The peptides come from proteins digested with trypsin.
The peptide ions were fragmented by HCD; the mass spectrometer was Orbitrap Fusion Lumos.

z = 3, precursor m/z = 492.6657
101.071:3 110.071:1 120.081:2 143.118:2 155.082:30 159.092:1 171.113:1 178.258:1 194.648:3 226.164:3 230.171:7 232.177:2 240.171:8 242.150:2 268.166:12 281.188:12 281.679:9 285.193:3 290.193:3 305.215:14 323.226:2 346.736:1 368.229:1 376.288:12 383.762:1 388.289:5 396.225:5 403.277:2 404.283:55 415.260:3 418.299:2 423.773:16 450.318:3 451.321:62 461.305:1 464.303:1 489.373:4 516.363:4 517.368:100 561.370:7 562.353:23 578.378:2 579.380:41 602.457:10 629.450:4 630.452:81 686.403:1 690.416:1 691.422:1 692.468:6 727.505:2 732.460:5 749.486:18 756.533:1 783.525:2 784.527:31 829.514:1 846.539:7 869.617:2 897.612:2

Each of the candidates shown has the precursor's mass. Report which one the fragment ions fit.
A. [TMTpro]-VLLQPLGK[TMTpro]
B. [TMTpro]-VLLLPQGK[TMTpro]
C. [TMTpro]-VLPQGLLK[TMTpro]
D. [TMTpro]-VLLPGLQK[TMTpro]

Pick D, [TMTpro]-VLLPGLQK[TMTpro].

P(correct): 99%
Fragment annotation: imm. Q = 101.071; GL-CO internal = 143.118; PG internal = 155.082; GL internal = 171.113; y1++ = 226.164; LQ internal = 242.150; LPG internal = 268.166; y2-NH3++ = 281.679; y2++ = 290.193; tag ion = 305.215; y3++ = 346.736; a1+ = 376.288; PGLQ internal = 396.225; b1+ = 404.283; y5-NH3++ = 415.260; y5++ = 423.773; y1+ = 451.321; a2+ = 489.373; b2+ = 517.368; y2-H2O+ = 561.370; y2-NH3+ = 562.353; y2+ = 579.380; a3+ = 602.457; b3+ = 630.452; y3+ = 692.468; b4+ = 727.505; y4-NH3+ = 732.460; y4+ = 749.486; a5+ = 756.533; b5+ = 784.527; y5-NH3+ = 829.514; y5+ = 846.539; a6+ = 869.617; b6+ = 897.612